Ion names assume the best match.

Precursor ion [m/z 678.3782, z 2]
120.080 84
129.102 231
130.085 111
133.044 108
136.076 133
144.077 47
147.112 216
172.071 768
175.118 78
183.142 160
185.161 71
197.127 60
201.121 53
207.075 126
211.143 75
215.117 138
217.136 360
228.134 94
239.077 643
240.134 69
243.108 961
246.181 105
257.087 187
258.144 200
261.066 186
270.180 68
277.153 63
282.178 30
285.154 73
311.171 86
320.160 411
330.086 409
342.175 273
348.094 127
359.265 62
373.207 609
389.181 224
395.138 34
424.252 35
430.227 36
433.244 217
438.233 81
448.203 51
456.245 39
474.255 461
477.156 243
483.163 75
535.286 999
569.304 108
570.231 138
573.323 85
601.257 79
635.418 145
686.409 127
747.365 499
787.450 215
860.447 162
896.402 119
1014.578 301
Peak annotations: y1-H2O (129.102), y1-NH3 (130.085), a2 (144.077), y1 (147.112), b2 (172.071), b3 (243.108), y2-H2O (258.144), AVN internal (285.154), b4 (342.175), y3 (373.207), y4-H2O (456.245), y4 (474.255), b6 (569.304), y5 (573.323), y6 (686.409), y7 (787.450), y9 (1014.578)
Potential peptides:
* [+43.0058]-GAAVNLTLVTPEK | 90%
Elemental formula: C59H102N16O20
Intensity explained: 40%
Bond coverage: 9 of 12
Measured neutral mass: 1354.742 Da
Order not shown by the fragments: G1-A2, N5-L6, P11-E12

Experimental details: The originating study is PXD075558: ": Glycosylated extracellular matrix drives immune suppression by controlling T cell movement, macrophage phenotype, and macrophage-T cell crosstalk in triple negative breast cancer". Material from Homo sapiens was analysed. Digestion: trypsin. Analysis was carried out on Q Exactive.